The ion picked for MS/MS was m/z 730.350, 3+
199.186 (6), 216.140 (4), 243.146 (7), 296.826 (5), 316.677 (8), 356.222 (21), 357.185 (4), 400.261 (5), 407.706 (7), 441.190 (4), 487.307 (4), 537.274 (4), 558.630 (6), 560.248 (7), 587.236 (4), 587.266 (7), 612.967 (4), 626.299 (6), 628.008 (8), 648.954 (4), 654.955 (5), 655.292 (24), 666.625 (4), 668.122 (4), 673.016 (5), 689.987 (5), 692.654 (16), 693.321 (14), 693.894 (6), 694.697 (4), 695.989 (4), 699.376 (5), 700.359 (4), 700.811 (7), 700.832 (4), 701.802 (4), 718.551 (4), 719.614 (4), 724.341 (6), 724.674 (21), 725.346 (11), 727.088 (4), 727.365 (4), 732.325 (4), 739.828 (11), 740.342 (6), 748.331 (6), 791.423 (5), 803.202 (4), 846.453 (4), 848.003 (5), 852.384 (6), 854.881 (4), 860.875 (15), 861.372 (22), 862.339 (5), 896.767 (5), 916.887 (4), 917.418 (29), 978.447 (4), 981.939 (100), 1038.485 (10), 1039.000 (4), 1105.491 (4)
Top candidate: LLELD[-18.0106]QPPQDDEDPDSPKR [70%]; alternatively LLELDQPPQDDE[-18.0106]DPDSPKR [5%]; alternatively LLELDQPPQD[-18.0106]DEDPDSPKR [5%]; alternatively LLELDQPPQDD[-18.0106]EDPDSPKR [5%]; alternatively anything else [15%]
Localization is not certain.
Protein: Cathelicidin-1 (CATHL1, P22226); Precursor neutral mass: 2188.028 Da
Peak assignments, taking the likeliest candidate: 356.22 -> b3+ | 400.26 -> y3+ | 407.71 -> y7++ | 487.31 -> y4+ | 692.65 -> y18+++ | 699.38 -> y6+ | 724.34 -> precursor-H2O+++ | 724.67 -> precursor-NH3+++ | 739.83 -> y13-NH3++ | 748.33 -> y13++ | 791.42 -> b7+ | 860.88 -> y15++ | 861.37 -> y15++ isotope | 917.42 -> y16++ | 981.94 -> y17++ | 1038.49 -> y18++

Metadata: Biological source: Bos taurus. Sample details: material: feces; setting: rewilded free-ranging herd, forest and coastal foraging; extract: microbial cell protein, in-gel tryptic digest. The peptides come from proteins digested with trypsin. Note that the instrument was timsTOF Pro.